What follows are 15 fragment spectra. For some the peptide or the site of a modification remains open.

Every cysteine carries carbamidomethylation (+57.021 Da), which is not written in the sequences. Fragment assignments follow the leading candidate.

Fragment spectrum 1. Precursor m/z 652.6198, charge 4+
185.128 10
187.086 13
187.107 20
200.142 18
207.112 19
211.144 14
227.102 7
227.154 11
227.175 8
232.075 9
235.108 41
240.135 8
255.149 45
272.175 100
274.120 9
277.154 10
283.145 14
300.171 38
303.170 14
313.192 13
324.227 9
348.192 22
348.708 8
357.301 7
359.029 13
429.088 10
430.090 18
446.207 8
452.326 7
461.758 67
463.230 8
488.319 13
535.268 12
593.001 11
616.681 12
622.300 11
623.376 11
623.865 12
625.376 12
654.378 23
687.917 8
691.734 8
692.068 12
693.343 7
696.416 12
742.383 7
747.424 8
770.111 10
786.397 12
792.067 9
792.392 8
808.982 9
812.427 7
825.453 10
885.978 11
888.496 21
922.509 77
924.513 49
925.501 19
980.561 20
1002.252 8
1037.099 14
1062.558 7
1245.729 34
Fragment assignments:
488.32	y4+
625.38	y5+
313.19	y5++
696.42	y6+
348.71	y6++
825.45	y7+
922.51	y8+
461.76	y8++
1245.73	y11+
623.38	y11++
888.50	y15++
980.56	y17++
1037.10	y18++
691.73	y18+++
300.17	b2+
463.23	b3+
272.18	a2+
185.13	AL internal
207.11	YA-CO internal
211.14	PL internal
227.10	PE internal
227.18	LL internal
232.08	AC internal
235.11	YA internal
274.12	CL internal
277.15	LY internal
324.23	PLL internal
348.19	LYA internal
452.33	KPLL internal
692.07	y18+++ 13C
Putative peptide: WLYALLACLEKPLLPEAHSLIR via the M+1 peak, almost certain, 99%
Share of listed intensity explained: 58%
Protein: Gem-associated protein 2 (GEMIN2, O14893)
Precursor neutral mass: 2606.450 Da (M+1 peak)

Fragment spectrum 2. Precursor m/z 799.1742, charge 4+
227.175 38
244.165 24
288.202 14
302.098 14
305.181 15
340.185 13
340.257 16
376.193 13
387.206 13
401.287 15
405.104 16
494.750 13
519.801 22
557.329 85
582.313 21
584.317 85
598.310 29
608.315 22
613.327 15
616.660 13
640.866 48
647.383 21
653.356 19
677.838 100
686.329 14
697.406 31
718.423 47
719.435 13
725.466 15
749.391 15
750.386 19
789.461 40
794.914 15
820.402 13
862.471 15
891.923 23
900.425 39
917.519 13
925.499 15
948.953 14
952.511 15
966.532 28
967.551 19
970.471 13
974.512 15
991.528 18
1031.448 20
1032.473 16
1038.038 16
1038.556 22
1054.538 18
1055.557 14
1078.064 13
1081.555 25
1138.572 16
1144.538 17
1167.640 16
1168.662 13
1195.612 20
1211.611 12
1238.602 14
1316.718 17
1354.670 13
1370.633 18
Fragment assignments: no assignments
Putative peptide: unidentified
Precursor neutral mass: 3192.668 Da

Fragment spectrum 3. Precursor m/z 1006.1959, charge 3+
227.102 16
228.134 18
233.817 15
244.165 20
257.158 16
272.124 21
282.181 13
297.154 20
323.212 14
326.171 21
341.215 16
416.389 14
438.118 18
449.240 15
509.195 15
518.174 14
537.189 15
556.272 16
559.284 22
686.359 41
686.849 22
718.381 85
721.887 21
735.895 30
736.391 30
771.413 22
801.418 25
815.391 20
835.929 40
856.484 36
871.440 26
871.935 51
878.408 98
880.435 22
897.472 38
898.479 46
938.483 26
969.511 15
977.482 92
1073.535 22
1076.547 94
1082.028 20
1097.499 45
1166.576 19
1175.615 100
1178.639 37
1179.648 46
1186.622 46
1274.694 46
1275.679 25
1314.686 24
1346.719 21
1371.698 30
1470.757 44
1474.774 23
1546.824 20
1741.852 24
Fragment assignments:
718.38	y6+
878.41	y7+
977.48	y8+
1076.55	y9+
1175.62	y10+
1274.69	y11+
1474.77	y13+
856.48	b8+
1073.54	b10+
1186.62	b11+
1314.69	b13+
1371.70	b14+
686.36	b14++
1470.76	b15+
735.90	b15++
771.41	b16++
835.93	b17++
1741.85	b18+
871.44	b18++
556.27	b5-NH3+
228.13	GLG internal
272.12	AEA internal
518.17	CPME internal
686.85	b14++ 13C
736.39	b15++ 13C
871.94	b18++ 13C
1275.68	y11+ 13C
Putative peptide: LDSTRGLLCGLGAGVAEAVVVVCPMETIK via the M+1 peak, almost certain, 99%
Share of listed intensity explained: 63%
Protein: Tricarboxylate transport protein, mitochondrial (SLC25A1, P53007)
Precursor neutral mass: 3015.566 Da (M+1 peak)

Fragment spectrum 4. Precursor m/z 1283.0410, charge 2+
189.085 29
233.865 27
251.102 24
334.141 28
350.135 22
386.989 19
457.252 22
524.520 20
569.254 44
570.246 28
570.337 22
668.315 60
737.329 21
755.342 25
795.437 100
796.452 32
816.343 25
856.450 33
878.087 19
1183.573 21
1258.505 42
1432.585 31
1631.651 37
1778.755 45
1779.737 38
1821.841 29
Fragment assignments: no assignments
Putative peptide: none found
Precursor neutral mass: 2564.067 Da

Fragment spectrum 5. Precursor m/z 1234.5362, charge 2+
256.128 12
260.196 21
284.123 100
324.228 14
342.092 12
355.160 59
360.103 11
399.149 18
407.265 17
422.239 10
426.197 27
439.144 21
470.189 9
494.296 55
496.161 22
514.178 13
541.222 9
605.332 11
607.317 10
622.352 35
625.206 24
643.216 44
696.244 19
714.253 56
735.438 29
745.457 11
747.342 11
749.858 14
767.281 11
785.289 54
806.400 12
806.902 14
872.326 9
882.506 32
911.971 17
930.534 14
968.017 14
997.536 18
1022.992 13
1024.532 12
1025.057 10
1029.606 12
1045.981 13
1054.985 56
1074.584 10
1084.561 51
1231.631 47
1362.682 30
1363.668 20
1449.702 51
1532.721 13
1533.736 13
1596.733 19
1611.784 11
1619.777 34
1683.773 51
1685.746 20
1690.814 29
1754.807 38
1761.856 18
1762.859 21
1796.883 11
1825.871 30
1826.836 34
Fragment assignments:
260.20	y2+
407.27	y3+
494.30	y4+
622.35	y5+
735.44	y6+
882.51	y7+
997.54	y8+
1084.56	y9+
1231.63	y10+
1362.68	y11+
1449.70	y12+
1596.73	y13+
1683.77	y14+
1754.81	y15+
1825.87	y16+
1054.99	y19++
360.10	b3+
514.18	b5+
643.22	b6+
714.25	b7+
785.29	b8+
872.33	b9+
605.33	y5-NH3+
1532.72	y13-CH4SO+
1619.78	y14-CH4SO+
1690.81	y15-CH4SO+
1761.86	y16-CH4SO+
1022.99	y19-CH4SO++
1045.98	y19-H2O++
342.09	b3-H2O+
439.14	b4-H2O+
496.16	b5-H2O+
625.21	b6-H2O+
696.24	b7-H2O+
767.28	b8-H2O+
284.12	PGE internal
355.16	PGEA internal
399.15	DPGE internal
426.20	PGEAA internal
1363.67	y11+ 13C
1533.74	y13-CH4SO+ 13C
1762.86	y16-CH4SO+ 13C
Putative peptide: EDDPGEAASM[Oxidation]SMFSDFLQSFLK, almost certain, 98%
Share of listed intensity explained: 81%
Protein: Nuclear pore complex protein Nup107 (NUP107, P57740)
Precursor neutral mass: 2467.058 Da

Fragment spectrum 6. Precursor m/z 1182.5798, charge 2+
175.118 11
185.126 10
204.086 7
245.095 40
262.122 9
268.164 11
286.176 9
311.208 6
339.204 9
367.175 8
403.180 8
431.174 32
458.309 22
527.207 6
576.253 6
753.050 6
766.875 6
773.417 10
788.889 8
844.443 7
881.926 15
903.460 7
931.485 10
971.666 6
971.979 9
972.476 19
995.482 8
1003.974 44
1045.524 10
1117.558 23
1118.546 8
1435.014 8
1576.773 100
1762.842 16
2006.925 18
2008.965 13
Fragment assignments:
175.12	y1+
458.31	y4+
773.42	y7+
844.44	y8+
931.49	y9+
1117.56	y10+
1576.77	y14+
788.89	y14++
1762.84	y15+
881.93	y15++
2006.93	y17+
1003.97	y17++
185.13	b2+
286.18	b3+
971.98	y17-CH4SO++
268.16	b3-H2O+
339.20	b4-H2O+
245.10	PM[Oxidation] internal
431.17	PM[Oxidation]W internal
972.48	y17-CH4SO++ 13C
1118.55	y10+ 13C
Putative peptide: IATAPM[Oxidation]WPNTFWSAAEDGLIR via the M+1 peak, almost certain, 99%
Share of listed intensity explained: 79%
Protein: WD and tetratricopeptide repeats protein 1 (WDTC1, Q8N5D0)
Precursor neutral mass: 2363.145 Da (M+1 peak)

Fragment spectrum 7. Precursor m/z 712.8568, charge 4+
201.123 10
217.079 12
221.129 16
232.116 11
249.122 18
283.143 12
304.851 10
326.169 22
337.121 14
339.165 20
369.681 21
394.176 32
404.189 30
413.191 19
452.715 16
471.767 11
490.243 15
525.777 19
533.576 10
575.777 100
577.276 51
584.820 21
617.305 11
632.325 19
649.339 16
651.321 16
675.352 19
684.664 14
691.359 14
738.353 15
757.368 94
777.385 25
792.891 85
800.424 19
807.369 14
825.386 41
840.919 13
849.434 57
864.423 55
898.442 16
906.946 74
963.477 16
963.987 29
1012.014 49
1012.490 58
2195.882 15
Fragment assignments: no assignments
Putative peptide: not identified
Precursor neutral mass: 2847.398 Da

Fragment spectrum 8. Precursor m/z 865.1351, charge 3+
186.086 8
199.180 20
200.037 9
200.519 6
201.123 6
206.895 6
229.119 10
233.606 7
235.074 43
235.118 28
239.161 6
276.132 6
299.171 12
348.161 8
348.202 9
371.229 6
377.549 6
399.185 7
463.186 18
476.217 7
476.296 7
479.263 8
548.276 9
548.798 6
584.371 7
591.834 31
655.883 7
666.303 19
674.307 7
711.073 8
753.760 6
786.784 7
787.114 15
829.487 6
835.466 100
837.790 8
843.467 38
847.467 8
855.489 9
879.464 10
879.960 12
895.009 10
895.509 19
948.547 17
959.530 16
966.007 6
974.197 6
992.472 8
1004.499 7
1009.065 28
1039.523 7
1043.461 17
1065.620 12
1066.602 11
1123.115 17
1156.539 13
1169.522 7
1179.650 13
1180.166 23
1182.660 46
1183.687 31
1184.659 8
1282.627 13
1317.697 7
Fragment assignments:
835.47	y7+
948.55	y8+
1182.66	y10+
591.83	y10++
655.88	y11++
895.01	y15++
959.53	y16++
1009.07	y17++
1123.12	y19++
1179.65	y20++
786.78	y20+++
235.07	b2+
348.16	b3+
463.19	b4+
1282.63	b11+
879.46	b15++
399.19	b4-CH4SO+
992.47	b9-CH4SO+
843.47	prec-CH4SO+++
201.12	VT internal
229.12	LD internal
235.12	PH internal
348.20	PHL internal
476.30	LKPH internal
479.26	IVEH internal
548.28	PSVTY internal
787.11	y20+++ 13C
879.96	b15++ 13C
895.51	y15++ 13C
1180.17	y20++ 13C
Putative peptide: SM[Oxidation]LDIVEHDLLKPHLPSVTYLR via the M+1 peak, almost certain, 99%
Share of listed intensity explained: 65%
Protein: TATA-binding protein-associated factor 172 (BTAF1, O14981)
Precursor neutral mass: 2592.383 Da (M+1 peak)

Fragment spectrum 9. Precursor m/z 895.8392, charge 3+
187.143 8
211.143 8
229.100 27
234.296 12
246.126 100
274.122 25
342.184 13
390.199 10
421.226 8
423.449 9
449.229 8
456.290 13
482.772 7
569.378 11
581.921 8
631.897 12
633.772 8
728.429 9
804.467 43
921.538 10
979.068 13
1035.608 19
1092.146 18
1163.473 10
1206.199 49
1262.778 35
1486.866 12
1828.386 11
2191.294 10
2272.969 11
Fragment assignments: no assignments
Putative peptide: no reliable match
Precursor neutral mass: 2684.496 Da

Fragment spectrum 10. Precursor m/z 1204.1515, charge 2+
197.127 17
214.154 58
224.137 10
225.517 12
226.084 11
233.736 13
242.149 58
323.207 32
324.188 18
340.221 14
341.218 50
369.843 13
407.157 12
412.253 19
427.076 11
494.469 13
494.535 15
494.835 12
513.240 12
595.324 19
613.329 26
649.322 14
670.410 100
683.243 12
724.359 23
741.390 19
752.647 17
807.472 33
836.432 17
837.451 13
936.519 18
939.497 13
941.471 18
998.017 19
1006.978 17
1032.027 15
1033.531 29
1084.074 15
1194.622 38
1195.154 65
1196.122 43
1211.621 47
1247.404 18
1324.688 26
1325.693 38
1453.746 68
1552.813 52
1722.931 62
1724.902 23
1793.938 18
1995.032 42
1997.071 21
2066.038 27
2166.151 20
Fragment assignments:
670.41	y6+
807.47	y7+
1211.62	y10+
1324.69	y11+
1453.75	y12+
1552.81	y13+
1722.93	y15+
1793.94	y16+
1995.03	y19+
998.02	y19++
2066.04	y20+
1033.53	y20++
242.15	b2+
341.22	b3+
412.25	b4+
613.33	b7+
741.39	b9+
224.14	b2-H2O+
323.21	b3-H2O+
324.19	b3-NH3+
595.32	b7-H2O+
724.36	b9-NH3+
837.45	b10-NH3+
936.52	b11-NH3+
214.15	a2+
1194.62	prec-H2O++
1325.69	y11+ 13C
Putative peptide: QIVAGGSAGLVEICLMHPLDVVK via the M+1 peak, almost certain, 99%
Share of listed intensity explained: 67%
Protein: Mitochondrial 2-oxodicarboxylate carrier (SLC25A21, Q9BQT8)
Precursor neutral mass: 2406.288 Da (M+1 peak)

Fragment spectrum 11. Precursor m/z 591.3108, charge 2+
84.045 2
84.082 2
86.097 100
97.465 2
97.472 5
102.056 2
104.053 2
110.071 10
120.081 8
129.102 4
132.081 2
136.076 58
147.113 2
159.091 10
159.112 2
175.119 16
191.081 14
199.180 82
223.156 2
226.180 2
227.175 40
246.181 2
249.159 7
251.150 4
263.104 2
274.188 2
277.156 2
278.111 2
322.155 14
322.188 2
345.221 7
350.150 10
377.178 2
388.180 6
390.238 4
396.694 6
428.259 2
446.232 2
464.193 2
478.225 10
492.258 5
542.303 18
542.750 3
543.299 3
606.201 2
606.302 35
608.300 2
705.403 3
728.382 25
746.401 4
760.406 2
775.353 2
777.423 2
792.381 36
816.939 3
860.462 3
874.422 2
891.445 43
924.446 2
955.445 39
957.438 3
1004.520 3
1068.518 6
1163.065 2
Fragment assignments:
175.12	y1+
274.19	y2+
345.22	y3+
492.26	y4+
606.30	y5+
792.38	y6+
396.69	y6++
955.45	y7+
478.23	y7++
1068.52	y8+
227.18	b2+
390.24	b3+
428.26	y4-CH4SO+
542.30	y5-CH4SO+
728.38	y6-CH4SO+
775.35	y6-NH3+
388.18	y6-NH3++
891.45	y7-CH4SO+
446.23	y7-CH4SO++
1004.52	y8-CH4SO+
199.18	a2+
249.16	LY-CO internal
277.16	LY internal
322.16	YW-CO internal
350.15	YW internal
464.19	YWN internal
86.10	L/I immonium
104.05	M immonium
136.08	Y immonium
159.09	W immonium
543.30	y5-CH4SO+ 13C
Putative peptide: LLYWNM[Oxidation]AVR, almost certain, 99%
Share of listed intensity explained: 86%
Protein: Fanconi anemia group D2 protein (FANCD2, Q9BXW9)
Precursor neutral mass: 1180.607 Da

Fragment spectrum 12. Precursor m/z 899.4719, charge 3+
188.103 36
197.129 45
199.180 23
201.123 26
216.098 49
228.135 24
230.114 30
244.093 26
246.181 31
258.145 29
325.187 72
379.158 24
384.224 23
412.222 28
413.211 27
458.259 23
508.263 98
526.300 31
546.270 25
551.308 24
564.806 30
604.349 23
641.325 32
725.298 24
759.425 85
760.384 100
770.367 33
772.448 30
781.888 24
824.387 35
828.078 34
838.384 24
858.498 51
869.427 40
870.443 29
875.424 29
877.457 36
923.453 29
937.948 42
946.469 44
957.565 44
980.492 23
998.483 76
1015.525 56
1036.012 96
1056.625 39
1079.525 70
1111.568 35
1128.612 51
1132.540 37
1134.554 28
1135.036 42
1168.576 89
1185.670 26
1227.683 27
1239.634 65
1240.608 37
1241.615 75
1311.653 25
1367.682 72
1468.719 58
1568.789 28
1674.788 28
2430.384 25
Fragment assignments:
413.21	y3+
526.30	y4+
641.33	y5+
770.37	y6+
869.43	y7+
998.48	y8+
1111.57	y9+
1168.58	y10+
1239.63	y11+
1367.68	y13+
1468.72	y14+
546.27	b5+
772.45	b7+
1015.53	b9+
508.26	b9++
1128.61	b10+
564.81	b10++
1227.68	b11+
258.15	y2-H2O+
980.49	y8-H2O+
230.11	TGA internal
870.44	y7+ 13C
Putative peptide: KQAAM[Oxidation]ILNELVTGAAGLEVEDLHEK via the M+1 peak, almost certain, 99%
Share of listed intensity explained: 38%
Protein: TELO2-interacting protein 1 homolog (TTI1, O43156)
Precursor neutral mass: 2695.394 Da (M+1 peak)

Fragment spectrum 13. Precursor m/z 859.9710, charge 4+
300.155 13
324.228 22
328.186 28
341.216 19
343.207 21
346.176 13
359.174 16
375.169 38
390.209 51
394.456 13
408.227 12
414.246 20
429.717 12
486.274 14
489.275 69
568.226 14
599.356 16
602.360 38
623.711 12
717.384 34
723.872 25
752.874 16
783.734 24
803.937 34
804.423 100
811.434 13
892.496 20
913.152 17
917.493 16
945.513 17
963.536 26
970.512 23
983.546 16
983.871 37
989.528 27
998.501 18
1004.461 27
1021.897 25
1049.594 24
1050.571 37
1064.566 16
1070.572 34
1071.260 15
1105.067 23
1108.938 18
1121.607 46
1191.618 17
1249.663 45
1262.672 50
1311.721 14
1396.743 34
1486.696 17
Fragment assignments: no assignments
Putative peptide: no reliable match
Precursor neutral mass: 3435.855 Da

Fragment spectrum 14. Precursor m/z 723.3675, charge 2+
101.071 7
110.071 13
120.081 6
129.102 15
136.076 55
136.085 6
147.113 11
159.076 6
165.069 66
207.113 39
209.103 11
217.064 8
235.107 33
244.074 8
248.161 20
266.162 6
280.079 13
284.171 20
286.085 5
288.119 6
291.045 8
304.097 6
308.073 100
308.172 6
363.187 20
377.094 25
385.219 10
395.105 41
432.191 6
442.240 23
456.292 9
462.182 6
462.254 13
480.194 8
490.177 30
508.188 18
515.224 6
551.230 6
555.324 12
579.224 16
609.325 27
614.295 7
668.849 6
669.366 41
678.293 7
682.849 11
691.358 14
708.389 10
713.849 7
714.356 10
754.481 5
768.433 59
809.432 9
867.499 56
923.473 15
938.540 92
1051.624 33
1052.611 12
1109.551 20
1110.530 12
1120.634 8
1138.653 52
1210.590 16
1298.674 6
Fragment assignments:
147.11	y1+
284.17	y2+
385.22	y3+
442.24	y4+
555.32	y5+
669.37	y6+
768.43	y7+
867.50	y8+
938.54	y9+
1051.62	y10+
1138.65	y11+
1298.67	y12+
308.07	b2+
395.11	b3+
508.19	b4+
579.22	b5+
678.29	b6+
129.10	y1-H2O+
266.16	y2-H2O+
1120.63	y11-H2O+
244.07	b2-CH4SO+
377.09	b3-H2O+
490.18	b4-H2O+
515.22	b5-CH4SO+
614.30	b6-CH4SO+
280.08	a2+
480.19	a4+
551.23	a5+
691.36	prec-CH4SO++
714.36	prec-H2O++
159.08	GT internal
432.19	CSLA internal
110.07	H immonium
1052.61	y10+ 13C
Putative peptide: M[Oxidation]CSLAVVNLGTHK, almost certain, 99%
Share of listed intensity explained: 63%
Protein: Gem-associated protein 4 (GEMIN4, P57678)
Precursor neutral mass: 1444.720 Da

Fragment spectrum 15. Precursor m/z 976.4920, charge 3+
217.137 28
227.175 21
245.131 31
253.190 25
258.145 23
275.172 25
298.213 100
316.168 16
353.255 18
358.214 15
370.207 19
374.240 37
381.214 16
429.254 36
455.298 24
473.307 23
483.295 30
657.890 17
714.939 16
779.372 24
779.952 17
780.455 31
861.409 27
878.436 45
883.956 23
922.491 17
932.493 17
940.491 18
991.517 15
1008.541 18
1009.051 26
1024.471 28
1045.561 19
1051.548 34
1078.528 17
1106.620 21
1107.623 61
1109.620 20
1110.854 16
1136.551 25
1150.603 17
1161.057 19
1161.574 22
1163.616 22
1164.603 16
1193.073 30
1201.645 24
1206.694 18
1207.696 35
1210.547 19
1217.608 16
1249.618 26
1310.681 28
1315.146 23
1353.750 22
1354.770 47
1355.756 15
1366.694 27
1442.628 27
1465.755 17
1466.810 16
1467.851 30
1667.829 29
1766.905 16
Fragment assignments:
275.17	y2+
374.24	y3+
473.31	y4+
1163.62	y10+
1310.68	y11+
1667.83	y14+
1766.91	y15+
883.96	y15++
940.49	y16++
1078.53	y18++
1193.07	y20++
1249.62	y21++
1315.15	y22++
298.21	b3+
429.25	b4+
258.15	y2-NH3+
455.30	y4-H2O+
1217.61	y21-CH4SO++
316.17	ALM internal
358.21	LML internal
1164.60	y10+ 13C
Putative peptide: LALMLNDM[Oxidation]ELVEDIFTSCKDVVVQK via the M+1 peak, almost certain, 99%
Share of listed intensity explained: 35%
Protein: 26S proteasome non-ATPase regulatory subunit 2 (PSMD2, Q13200)
Precursor neutral mass: 2926.454 Da (M+1 peak)

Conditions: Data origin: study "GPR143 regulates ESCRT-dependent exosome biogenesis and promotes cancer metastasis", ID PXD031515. The analysed material came from Homo sapiens. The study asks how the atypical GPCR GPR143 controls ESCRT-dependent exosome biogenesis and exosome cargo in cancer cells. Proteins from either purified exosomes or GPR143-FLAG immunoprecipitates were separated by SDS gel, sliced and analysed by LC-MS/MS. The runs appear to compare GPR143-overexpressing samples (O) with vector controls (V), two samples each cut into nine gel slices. Spectra from Q Exactive.